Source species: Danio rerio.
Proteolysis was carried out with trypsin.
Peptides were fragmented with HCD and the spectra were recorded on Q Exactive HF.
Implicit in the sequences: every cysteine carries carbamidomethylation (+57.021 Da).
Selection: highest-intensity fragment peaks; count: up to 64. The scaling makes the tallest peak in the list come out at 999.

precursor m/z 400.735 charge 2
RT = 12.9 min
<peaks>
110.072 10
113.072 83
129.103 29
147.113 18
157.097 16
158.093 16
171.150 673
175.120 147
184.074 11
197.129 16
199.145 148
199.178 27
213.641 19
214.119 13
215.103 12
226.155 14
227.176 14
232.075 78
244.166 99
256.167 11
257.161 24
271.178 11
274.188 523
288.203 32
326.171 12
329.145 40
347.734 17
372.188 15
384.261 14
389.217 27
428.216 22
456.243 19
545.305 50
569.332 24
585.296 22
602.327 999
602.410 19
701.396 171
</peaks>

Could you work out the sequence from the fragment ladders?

A precursor at m/z 400.735 with charge 2+ means a neutral mass of 799.455 Da.

y ions, from the C-terminus, starting at water plus a proton (19.018):
y1 175.120: +156.102 = R
y2 274.188: +99.068 = V
y3 389.217: +115.029 = D
y? 545.305: +156.088 = a gap that fits R, or G + V (order open)
y? 602.327: +57.022 = G
y? 701.396: +99.069 = V
The gap from the last y ion to the whole peptide (MH+) is 99.07, which corresponds to V

Reading from the N-terminal end, the b series starts at a proton (1.007):
b2 199.145: +198.138 = a gap consistent with V + V
b3 256.167: +57.022 = G

That gives VVG{156.088}DVR; these steps do not settle the rest.

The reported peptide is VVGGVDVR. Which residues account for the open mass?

156.088 Da is GV, whose residues add up to 156.090.
Whole peptide: calculated 799.455 Da, measured 799.455.

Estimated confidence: 99%
Peaks accounted for: 129.103: int. VG-CO; 157.097: int. VG; 158.093: y1-NH3; 171.150: a2; 175.120: y1; 199.145: b2; 214.119: int. VGG; 215.103: int. VD; 256.167: b3; 257.161: y2-NH3; 274.188: y2; 329.145: int. GGVD; 372.188: y3-NH3; 389.217: y3; 545.305: y5; 585.296: y6-NH3; 602.327: y6; 701.396: y7